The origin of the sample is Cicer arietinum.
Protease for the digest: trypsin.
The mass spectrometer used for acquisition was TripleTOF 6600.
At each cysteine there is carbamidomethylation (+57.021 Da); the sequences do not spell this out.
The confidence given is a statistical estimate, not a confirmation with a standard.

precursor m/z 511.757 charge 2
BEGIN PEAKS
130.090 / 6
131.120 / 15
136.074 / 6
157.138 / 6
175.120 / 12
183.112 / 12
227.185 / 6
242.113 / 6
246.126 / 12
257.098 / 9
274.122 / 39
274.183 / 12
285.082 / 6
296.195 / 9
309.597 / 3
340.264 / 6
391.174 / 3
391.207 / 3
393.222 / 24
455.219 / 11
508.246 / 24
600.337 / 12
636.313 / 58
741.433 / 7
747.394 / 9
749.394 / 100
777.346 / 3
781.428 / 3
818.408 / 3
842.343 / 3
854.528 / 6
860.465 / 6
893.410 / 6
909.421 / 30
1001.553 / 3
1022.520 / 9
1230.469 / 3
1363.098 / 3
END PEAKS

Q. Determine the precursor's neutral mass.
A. It comes to 1021.499 Da, via (m/z − 1.00728) × 2.

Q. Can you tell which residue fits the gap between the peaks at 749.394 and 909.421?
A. The gap amounts to 160.027; the matching residue is cysteine (C) with carbamidomethylation at residue mass 160.031.

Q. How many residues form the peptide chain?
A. Residue count: 8.

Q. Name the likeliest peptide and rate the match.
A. LCLQDFAR - very strong, 99%

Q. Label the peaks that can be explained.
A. 749.394 [y6], 636.313 [y5], 274.122 [b2], 909.421 [y7], 393.222 [y3], 508.246 [y4], 175.120 [y1], 246.126 [a2], 455.219 [y7^2+], 777.346 [b6]

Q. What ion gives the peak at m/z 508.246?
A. m/z 508.246 corresponds to y4, i.e. the last 4 residues (DFAR), charge 1+.

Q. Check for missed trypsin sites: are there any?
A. None present.